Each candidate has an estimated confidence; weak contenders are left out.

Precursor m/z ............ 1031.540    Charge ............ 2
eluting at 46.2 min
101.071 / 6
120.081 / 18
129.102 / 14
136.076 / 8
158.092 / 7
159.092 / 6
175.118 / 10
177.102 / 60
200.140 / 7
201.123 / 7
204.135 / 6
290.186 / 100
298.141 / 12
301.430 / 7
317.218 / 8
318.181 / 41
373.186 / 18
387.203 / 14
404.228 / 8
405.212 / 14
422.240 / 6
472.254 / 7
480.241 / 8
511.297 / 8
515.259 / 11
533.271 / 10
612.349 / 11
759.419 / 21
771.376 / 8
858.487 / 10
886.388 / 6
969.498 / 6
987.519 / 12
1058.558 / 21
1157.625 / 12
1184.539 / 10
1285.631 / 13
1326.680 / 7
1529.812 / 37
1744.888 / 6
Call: [Carbamidomethyl]-FLSQPFQVAEVFTGHLGK, probability 70%
Marked peaks:
- 290.19: a(2)
- 177.10: a(1)
- 318.18: b(2)
- 1529.81: y(14)
- 1058.56: y(10)
- 759.42: y(7)
- 373.19: QPF internal
- 120.08: immonium F
- 405.21: b(3)
- 387.20: b(3)-18
- 129.10: y(1)-18
- 1157.63: y(11)
- 987.52: y(9)
- 515.26: b(4)-18
- 612.35: y(6)
- 858.49: y(8)
- 533.27: b(4)
- 511.30: y(5)
- 317.22: y(3)
- 472.25: PFQV internal
- 201.12: LS internal
- 101.07: immonium Q
- 204.14: y(2)
- 969.50: y(9)-18
- 1744.89: y(16)

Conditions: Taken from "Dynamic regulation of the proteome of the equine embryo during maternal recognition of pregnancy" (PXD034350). The sample originates from Equus caballus. Digestion protease: trypsin. Fragment spectra were generated by HCD and measured on Q Exactive HF.